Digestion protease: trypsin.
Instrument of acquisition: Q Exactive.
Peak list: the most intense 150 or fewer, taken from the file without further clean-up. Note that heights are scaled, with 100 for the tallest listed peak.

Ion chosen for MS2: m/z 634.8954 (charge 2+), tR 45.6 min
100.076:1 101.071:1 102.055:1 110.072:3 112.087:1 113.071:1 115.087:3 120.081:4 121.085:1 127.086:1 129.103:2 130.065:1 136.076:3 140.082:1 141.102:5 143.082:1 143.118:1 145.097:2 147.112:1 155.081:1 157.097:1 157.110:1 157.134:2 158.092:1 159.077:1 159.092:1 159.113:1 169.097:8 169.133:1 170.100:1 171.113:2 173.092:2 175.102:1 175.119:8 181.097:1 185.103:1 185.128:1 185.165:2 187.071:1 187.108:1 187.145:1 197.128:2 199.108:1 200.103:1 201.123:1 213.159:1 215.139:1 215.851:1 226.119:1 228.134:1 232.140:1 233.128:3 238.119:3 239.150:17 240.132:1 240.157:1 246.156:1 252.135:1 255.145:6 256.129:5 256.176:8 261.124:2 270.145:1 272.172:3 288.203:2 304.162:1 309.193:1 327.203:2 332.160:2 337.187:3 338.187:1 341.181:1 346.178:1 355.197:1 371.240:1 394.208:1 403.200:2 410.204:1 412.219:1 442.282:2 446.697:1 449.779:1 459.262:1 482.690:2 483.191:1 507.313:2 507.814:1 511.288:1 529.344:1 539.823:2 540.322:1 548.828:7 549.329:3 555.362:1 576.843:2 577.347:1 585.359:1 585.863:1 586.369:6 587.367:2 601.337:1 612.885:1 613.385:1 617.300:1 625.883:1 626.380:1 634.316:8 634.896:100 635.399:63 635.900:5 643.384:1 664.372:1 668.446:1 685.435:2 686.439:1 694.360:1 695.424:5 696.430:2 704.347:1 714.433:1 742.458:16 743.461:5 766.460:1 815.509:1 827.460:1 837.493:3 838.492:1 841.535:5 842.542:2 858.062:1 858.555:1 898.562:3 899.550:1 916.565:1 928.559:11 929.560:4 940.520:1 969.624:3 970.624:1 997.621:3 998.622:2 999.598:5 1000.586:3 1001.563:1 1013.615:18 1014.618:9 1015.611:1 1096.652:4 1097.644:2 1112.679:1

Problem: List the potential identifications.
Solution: VRPTFLLAVPR (very high, 99%)

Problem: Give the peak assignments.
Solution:
175.119: y1
272.172: y2
371.240: y3
442.282: y4
555.362: y5
668.446: y6
815.509: y7
916.565: y8
1013.615: y9
507.313: y9 2+
585.359: y10 2+
256.176: b2
601.337: b5
714.433: b6
898.562: b8
449.779: b8 2+
997.621: b9
157.110: y1-H2O
158.092: y1-NH3
255.145: y2-NH3
899.550: y8-NH3
576.843: y10-NH3 2+
239.150: b2-NH3
686.439: a6
969.624: a9
625.883: p-H2O 2+
626.380: p-NH3 2+
634.896: p 2+
346.178: internal PTF
459.262: internal PTFL
643.384: internal PTFLLA
112.087: R-NH3 immonium
120.081: F immonium
121.085: F immonium isotope
507.814: y9 2+ isotope
577.347: y10-NH3 2+ isotope
585.863: y10 2+ isotope
635.399: p 2+ isotope
635.900: p 2+ 2nd isotope
970.624: a9 isotope
998.622: b9 isotope
1014.618: y9 isotope
Another precursor seems to contribute: ATPASVGVGQLLR, charge 2, m/z 634.87; its peaks: b2 173.092, b3 270.145, y2 288.203, b4 341.181, y4 529.344, y5 586.369, y6 685.435, y7 742.458, y9 928.559, y10 999.598, y11 1096.652